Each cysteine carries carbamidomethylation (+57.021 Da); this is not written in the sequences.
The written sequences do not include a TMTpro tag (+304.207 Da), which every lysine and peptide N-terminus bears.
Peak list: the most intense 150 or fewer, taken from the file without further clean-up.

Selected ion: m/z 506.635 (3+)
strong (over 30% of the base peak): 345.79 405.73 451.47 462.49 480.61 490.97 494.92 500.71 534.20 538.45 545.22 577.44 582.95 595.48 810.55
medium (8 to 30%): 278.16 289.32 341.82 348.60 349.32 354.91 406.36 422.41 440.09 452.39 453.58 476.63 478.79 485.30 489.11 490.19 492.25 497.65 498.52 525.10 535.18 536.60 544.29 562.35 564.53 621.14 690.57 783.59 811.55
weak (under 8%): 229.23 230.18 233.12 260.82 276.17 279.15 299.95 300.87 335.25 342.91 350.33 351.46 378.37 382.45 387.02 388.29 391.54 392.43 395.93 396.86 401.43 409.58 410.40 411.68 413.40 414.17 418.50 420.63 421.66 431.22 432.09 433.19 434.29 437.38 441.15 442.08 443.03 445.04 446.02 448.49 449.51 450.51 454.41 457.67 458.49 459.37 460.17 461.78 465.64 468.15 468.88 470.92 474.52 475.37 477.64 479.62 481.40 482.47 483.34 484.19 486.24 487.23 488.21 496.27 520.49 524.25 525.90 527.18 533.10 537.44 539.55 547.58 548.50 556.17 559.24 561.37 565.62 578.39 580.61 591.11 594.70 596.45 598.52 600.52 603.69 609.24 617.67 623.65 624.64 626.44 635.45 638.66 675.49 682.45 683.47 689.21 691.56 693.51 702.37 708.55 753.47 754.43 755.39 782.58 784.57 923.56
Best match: TEFQLGSK (0.99)
Modifications: only the fixed ones
Elemental formula: C56[13C]14H114N12[15N]4O20
Share of listed intensity explained: 34%
Protein: Mitotic checkpoint serine/threonine-protein kinase BUB1 (BUB1, O43683)
Protein positions: 778-785
Taxon: Homo sapiens
Measured neutral mass: 1516.883 Da
Residues whose order the peaks leave open: none
Interpreted peaks: y4++ = 354.91 | b4++ = 405.73 | b1 = 406.36 | y1 = 451.47 | y1 isotope = 452.39 | b5++ = 462.49 | b6++ = 490.97 | y6++ = 492.25 | parent-H2O+++ = 500.71 | b7++ = 534.20 | y2 = 538.45 | y2 isotope = 539.55 | y3 = 595.48 | y3 isotope = 596.45 | b3 = 682.45 | b3 isotope = 683.47 | y4-H2O = 690.57 | y4 = 708.55 | b4 = 810.55 | b4 isotope = 811.55 | b5 = 923.56

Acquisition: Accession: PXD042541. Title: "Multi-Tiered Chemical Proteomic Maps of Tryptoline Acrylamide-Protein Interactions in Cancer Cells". This sample is of Homo sapiens origin. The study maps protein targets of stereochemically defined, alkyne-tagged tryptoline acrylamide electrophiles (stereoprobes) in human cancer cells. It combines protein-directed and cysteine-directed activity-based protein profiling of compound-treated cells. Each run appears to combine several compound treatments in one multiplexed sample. The proteins were cleaved with trypsin. Fragment ions were generated by CID. The fragment scans are low resolution (about ±0.5 m/z).